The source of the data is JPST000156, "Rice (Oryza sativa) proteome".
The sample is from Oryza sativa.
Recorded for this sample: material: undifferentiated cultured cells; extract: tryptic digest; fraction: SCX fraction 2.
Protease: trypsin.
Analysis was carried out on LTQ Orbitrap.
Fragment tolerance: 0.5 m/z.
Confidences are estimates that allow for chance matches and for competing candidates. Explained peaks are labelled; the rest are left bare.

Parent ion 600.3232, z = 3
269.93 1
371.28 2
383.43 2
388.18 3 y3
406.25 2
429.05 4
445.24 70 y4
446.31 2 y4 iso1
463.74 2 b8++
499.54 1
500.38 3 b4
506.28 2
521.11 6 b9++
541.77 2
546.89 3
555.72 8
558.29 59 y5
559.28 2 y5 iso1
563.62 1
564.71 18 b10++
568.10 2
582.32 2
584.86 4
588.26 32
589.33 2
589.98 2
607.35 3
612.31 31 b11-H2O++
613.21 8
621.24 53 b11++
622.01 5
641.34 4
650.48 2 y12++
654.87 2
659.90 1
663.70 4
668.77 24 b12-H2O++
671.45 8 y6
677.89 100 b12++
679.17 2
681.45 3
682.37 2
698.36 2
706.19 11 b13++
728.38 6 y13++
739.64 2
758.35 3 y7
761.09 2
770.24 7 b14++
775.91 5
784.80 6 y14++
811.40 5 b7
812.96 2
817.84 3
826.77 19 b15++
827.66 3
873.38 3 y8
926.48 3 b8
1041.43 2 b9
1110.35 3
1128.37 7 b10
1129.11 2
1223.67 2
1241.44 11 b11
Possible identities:
  DDLRLPTDDSLLGQIK (prob. 99%)
PTMs: none | Monoisotopic mass: 1797.9472 Da | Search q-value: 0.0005